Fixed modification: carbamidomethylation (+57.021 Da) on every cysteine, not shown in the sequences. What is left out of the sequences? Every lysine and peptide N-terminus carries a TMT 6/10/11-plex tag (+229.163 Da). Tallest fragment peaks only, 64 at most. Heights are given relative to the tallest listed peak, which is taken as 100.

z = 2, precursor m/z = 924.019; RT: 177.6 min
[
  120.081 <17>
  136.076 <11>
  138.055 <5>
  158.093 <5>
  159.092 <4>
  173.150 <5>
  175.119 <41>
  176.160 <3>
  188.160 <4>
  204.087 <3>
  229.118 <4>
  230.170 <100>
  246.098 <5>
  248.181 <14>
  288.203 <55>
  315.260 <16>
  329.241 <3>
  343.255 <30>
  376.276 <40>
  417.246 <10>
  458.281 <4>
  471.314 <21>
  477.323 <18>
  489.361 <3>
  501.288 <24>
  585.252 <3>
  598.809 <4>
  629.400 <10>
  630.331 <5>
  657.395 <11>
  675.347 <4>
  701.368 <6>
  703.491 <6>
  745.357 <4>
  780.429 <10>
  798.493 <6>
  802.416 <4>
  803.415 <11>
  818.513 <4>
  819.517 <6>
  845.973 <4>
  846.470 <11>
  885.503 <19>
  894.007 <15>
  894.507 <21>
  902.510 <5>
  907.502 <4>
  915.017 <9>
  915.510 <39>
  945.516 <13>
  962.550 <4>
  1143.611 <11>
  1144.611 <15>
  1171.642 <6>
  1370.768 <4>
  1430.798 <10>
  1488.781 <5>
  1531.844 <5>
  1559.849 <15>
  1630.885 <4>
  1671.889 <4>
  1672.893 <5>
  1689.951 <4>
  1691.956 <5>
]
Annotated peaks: [(120.081, "imm F"), (158.093, "y1-NH3"), (159.092, "imm W"), (175.119, "y1"), (229.118, "internal ID"), (230.170, "cleaved tag"), (288.203, "y2"), (315.260, "a1"), (343.255, "b1"), (417.246, "y3"), (471.314, "b2"), (629.400, "a3"), (657.395, "b3"), (780.429, "b10++"), (885.503, "b5"), (915.017, "parent-H2O++"), (915.510, "parent-NH3++"), (945.516, "y7-NH3"), (962.550, "y7"), (1171.642, "b7-NH3"), (1430.798, "b9"), (1531.844, "a10"), (1559.849, "b10")]
Peptide: IQWIDRFIEELR
ID confidence: 0.99
Mods: only the fixed ones | Molecular formula: C83[13C]4H136N21[15N]O22 | Monoisotopic mass: 1846.0304 Da | Intensity explained: 58% | Cleavages seen: 7 of 11 | Source protein: Ubiquitin carboxyl-terminal hydrolase 9X (USP9X, Q93008) | Protein positions: 549-560 | Organism: Homo sapiens | Order not fixed by the main ion series: I4-D5, R6-E9
Likely interfering peptide: GVDEATIIDILTK/2 at m/z 923.55, with y1 376.276, y2 477.323, b3 501.288, b4 630.331, b5 701.368, y4 703.491, b6 802.416, b9 1143.611

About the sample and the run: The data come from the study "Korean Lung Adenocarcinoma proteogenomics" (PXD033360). Sample species: Homo sapiens. The protein sample was treated with trypsin for digestion. MS2 spectra: HCD, acquired on Q Exactive.